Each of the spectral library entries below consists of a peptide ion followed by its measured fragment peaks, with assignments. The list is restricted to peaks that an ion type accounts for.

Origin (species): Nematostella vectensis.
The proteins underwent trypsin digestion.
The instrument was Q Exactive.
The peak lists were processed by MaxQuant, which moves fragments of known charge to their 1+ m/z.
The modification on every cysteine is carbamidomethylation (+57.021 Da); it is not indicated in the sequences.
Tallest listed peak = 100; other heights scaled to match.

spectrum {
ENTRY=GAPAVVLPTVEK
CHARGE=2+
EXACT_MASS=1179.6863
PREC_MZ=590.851
84.045,13 = imm E-18 | 84.081,20 = imm K-17 | 86.097,74 = imm L/I | 101.071,10 = a2 | 102.055,18 = imm E
129.066,7 = b2 | 129.102,32 = y1-18 | 130.086,7 = y1-17 | 141.102,43 = internal AP-28 | 147.113,14 = y1
169.097,100 = internal AP | 171.149,4 = internal VV-28 | 173.128,6 = internal TV-28 | 199.144,5 = internal VV | 201.124,7 = internal TV
213.160,4 = internal VL | 226.119,22 = b3 | 240.134,6 = internal APA | 258.146,6 = y2-18 | 268.164,54 = internal PAV
276.154,7 = y2 | 297.156,25 = b4 | 367.231,29 = internal PAVV | 375.224,6 = y3 | 396.224,15 = b5
427.218,9 = internal PTVE | 480.321,6 = internal PAVVL | 495.294,4 = b6 | 555.313,5 = y5-18 | 573.324,74 = y5
686.408,47 = y6 | 785.476,77 = y7 | 884.545,51 = y8 | 955.581,32 = y9 | 1052.633,54 = y10
}
Confidence in the match: high

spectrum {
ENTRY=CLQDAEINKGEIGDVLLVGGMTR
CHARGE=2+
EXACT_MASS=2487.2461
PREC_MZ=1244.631
175.119,1 = y1 | 246.127,2 = a2 | 274.122,2 = b2 | 402.180,1 = b3 | 464.229,1 = y4
517.206,2 = b4 | 521.250,10 = y5 | 588.245,1 = b5 | 620.319,4 = y6 | 717.287,5 = b6
733.402,4 = y7 | 846.486,2 = y8 | 945.556,7 = y9 | 1117.604,6 = y11 | 1230.692,4 = y12
1258.572,2 = b11 | 1359.728,2 = y13 | 1371.665,2 = b12 | 1416.751,14 = y14 | 1658.887,10 = y16
1771.974,5 = y17 | 1901.007,2 = y18 | 1968.011,2 = b18 | 1972.048,8 = y19 | 2215.137,2 = y21
2488.251,100 = parent
}
Confidence in the match: high

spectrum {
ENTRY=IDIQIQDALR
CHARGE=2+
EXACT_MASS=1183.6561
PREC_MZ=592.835
84.045,4 = imm Q-17 | 86.097,100 = imm L/I | 101.071,5 = imm Q | 175.119,7 = y1 | 187.071,2 = internal DA
201.123,10 = a2 | 229.118,15 = b2 | 242.150,13 = internal IQ | 342.202,5 = b3 | 355.235,3 = internal IQI
357.176,3 = internal DIQ | 359.238,7 = y3 | 470.261,4 = b4 | 474.267,5 = y4 | 602.326,15 = y5
715.410,23 = y6 | 825.458,6 = y7-18 | 843.467,13 = y7 | 956.556,6 = y8 | 1071.579,6 = y9
}
Confidence in the match: high

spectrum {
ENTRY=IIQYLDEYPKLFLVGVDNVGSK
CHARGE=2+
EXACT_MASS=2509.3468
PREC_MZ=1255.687
199.180,2 = a2 | 227.175,2 = b2 | 234.145,2 = y2 | 242.150,1 = internal IQ | 291.167,6 = y3
292.130,2 = internal QY | 355.234,8 = b3 | 390.235,2 = y4 | 504.279,6 = y5 | 518.300,6 = b4
520.244,2 = internal QYLD | 599.393,1 = internal PKLFL | 619.302,6 = y6 | 631.377,2 = b5 | 698.460,5 = internal PKLFLV
718.362,3 = y7 | 775.395,13 = y8 | 874.462,4 = y9 | 875.448,4 = b7 | 987.535,4 = y10
1038.520,5 = b8 | 1134.082,3 = y20-17^2+ | 1134.604,8 = y11 | 1246.660,2 = parent-18^2+ | 1455.828,1 = y14-17
1472.841,23 = y14 | 1635.909,8 = y15 | 1735.970,1 = b14 | 1764.947,4 = y16 | 1879.982,5 = y17
1993.063,1 = y18 | 2156.128,4 = y19 | 2284.184,4 = y20 | 2510.357,100 = parent
}
Confidence in the match: fairly high